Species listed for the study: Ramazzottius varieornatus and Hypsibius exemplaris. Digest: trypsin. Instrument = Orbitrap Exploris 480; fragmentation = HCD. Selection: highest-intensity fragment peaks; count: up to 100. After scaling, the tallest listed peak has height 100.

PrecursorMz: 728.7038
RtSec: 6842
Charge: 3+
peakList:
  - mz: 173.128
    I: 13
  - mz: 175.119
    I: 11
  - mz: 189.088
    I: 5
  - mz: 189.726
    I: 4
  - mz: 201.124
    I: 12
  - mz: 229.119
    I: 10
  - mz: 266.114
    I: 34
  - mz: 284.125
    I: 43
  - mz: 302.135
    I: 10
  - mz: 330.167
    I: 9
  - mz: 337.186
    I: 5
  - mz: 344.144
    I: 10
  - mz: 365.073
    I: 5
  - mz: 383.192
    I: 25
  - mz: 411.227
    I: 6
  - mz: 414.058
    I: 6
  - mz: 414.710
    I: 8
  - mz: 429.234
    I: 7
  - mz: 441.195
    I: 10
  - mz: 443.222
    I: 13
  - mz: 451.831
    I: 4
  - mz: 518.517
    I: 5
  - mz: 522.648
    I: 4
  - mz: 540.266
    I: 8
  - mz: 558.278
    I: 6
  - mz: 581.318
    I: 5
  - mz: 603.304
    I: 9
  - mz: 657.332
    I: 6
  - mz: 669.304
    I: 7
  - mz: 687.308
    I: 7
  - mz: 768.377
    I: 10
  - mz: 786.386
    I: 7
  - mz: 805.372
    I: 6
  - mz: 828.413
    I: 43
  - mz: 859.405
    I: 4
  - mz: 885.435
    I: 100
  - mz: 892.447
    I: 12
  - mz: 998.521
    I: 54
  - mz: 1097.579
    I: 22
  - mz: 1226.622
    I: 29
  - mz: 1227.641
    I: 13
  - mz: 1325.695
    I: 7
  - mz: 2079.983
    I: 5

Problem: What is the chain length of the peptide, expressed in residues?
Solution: Residues: 20.

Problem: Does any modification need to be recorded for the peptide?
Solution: Yes. On the peptide: acetylation on the N-terminus.

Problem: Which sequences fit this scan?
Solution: (+42.01)-ASTVEDLTVEVIGPQGAYHR - 0.99

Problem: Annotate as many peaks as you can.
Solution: {"173.128": "internal TV-CO", "175.119": "y1+", "189.088": "internal ST", "201.124": "internal TV", "229.119": "internal VE", "284.125": "b3-H2O+", "302.135": "b3+", "330.167": "internal TVE", "344.144": "internal VED", "383.192": "b4-H2O+", "414.710": "y7++", "429.234": "internal DLTV", "443.222": "y8++", "603.304": "y5+", "828.413": "y7+", "859.405": "b8+", "885.435": "y8+", "892.447": "y16++", "998.521": "y9+", "1097.579": "y10+", "1226.622": "y11+", "1325.695": "y12+"}

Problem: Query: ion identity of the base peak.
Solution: m/z 885.435 represents y8+, namely the last 8 residues (GPQGAYHR), charge 1+.

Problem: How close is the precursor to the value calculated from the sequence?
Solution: The calculated m/z comes out at 728.7026, for an error of +1.7 ppm.

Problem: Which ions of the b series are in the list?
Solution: b3 and b8.